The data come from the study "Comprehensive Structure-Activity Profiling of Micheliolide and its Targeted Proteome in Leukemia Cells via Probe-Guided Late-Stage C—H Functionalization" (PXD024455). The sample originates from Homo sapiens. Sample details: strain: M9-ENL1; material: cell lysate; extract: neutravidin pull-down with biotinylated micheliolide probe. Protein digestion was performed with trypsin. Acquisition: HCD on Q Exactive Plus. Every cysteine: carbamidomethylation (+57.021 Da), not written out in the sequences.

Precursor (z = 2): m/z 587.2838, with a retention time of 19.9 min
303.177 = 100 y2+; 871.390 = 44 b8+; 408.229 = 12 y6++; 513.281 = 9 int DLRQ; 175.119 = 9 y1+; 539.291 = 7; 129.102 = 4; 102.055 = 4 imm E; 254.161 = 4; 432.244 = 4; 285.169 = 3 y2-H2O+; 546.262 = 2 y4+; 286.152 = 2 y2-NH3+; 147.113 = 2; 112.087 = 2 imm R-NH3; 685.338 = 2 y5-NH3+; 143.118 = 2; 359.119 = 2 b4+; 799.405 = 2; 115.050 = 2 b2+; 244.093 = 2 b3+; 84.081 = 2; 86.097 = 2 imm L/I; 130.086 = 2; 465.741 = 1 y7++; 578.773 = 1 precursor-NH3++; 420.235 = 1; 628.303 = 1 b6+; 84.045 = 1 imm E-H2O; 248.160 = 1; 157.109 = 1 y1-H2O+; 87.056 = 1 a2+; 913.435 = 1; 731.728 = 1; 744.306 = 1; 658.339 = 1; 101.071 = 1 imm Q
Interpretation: GGEDLRQDQR
Conf.: 99%
Modifications: none
Source protein: DNA-dependent protein kinase catalytic subunit (PRKDC, P78527)
Location: 3754-3763
Neutral mass: 1172.553 Da